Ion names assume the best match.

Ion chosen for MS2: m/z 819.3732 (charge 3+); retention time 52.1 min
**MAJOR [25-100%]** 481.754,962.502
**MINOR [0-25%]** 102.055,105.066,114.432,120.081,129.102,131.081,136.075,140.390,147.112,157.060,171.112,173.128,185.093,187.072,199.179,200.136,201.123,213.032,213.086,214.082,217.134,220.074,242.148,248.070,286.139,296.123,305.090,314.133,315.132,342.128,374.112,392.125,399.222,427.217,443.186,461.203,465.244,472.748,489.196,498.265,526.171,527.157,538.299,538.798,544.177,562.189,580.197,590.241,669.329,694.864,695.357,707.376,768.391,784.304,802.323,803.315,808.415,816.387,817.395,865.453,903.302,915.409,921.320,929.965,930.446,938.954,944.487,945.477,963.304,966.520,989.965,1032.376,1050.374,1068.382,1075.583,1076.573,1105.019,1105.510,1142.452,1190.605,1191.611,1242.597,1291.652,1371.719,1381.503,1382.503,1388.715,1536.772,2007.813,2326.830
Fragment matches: 865.45 (y8) | 962.50 (y9 +P) | 1075.58 (y10 +I) | 538.30 (y10++) | 1190.61 (y11 +D) | 1291.65 (y12 +T) | 1388.72 (y13 +P) | 694.86 (y13++) | 768.39 (y14++ +F) | 938.95 (y17++ +PDE) | 1105.02 (y21++) | 248.07 (b2 +SC(cam)) | 305.09 (b3 +G) | 392.13 (b4 +S) | 580.20 (b6 +ST) | 921.32 (b9 +PDE) | 1068.38 (b10 +F) | 1381.50 (b13 +PTD) | 945.48 (y9-NH3) | 1371.72 (y13-NH3) | 929.97 (y17-H2O++) | 930.45 (y17-NH3++) | 374.11 (b4-H2O) | 562.19 (b6-H2O) | 903.30 (b9-H2O) | 1050.37 (b10-H2O) | 220.07 (a2) | 296.12 (internal-TPD-H2O) | 314.13 (internal-TPD) | 342.13 (internal-PDE) | 427.22 (internal-PTDI) | 489.20 (internal-PDEF) | 102.06 (imm E) | 120.08 (imm F) | 538.80 (y10++ M+1) | 1191.61 (y11 M+1) | 1382.50 (b13 M+1)
Call: SC(cam)GSSTPDEFPTDIPGTKGN(deam)FKL
Chance of being right: 90%
Next best: none
Modifications: carbamidomethylation on C2 and deamidation on N20; Precursor mass error: -9.6 ppm; Cleavages seen: 11 of 22; Taxon: Homo sapiens; Precursor neutral mass: 2455.098 Da; Residues whose order the peaks leave open: S1-C2, S5-T6, P7-E9, G16-L23

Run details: This one is from Homo sapiens. Conditions of this sample: extract: diGly (K-epsilon-GG) ubiquitin remnant enrichment; method: triplex SILAC (light/medium/heavy), basic reversed-phase fractionation, Q Exactive; silac mix: light lenalidomide 1 uM, medium lenalidomide 0.1 uM, heavy DMSO; fraction: 8. Fragment ions were generated by HCD.